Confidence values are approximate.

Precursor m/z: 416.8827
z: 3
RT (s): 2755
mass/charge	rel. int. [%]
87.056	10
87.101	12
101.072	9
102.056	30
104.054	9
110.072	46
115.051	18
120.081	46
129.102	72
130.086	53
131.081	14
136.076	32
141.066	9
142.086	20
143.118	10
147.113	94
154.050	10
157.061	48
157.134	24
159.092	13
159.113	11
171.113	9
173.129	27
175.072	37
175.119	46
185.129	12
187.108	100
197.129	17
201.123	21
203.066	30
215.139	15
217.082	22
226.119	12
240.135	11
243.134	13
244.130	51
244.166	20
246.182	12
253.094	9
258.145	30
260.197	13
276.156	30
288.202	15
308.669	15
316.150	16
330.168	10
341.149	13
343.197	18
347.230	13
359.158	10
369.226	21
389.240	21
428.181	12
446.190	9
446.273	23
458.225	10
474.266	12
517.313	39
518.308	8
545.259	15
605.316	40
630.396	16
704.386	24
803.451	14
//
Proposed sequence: SDGK(+58.01)VVSEIEK (likely, 75%) / anything else (unlikely, 25%)
Observed mass: 1247.626 Da
Fragment ions:
imm. E: 102.056
y1-H2O: 129.102
y1-NH3: 130.086
y1: 147.113
a2: 175.072
b2: 203.066
y2-H2O: 258.145
y2: 276.156
int VSE: 316.150
int SEI: 330.168
int GK(+58.01)V: 343.197
int DGK(+58.01): 359.158
y3: 389.240
b4-H2O: 428.181
b4: 446.190
int DGK(+58.01)V: 458.225
b5: 545.259
y5: 605.316
y6: 704.386
y7: 803.451

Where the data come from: Organisms in this study: Caenorhabditis elegans and Homo sapiens. Proteins were digested with trypsin. The instrument was Q Exactive HF, and the fragmentation method was HCD.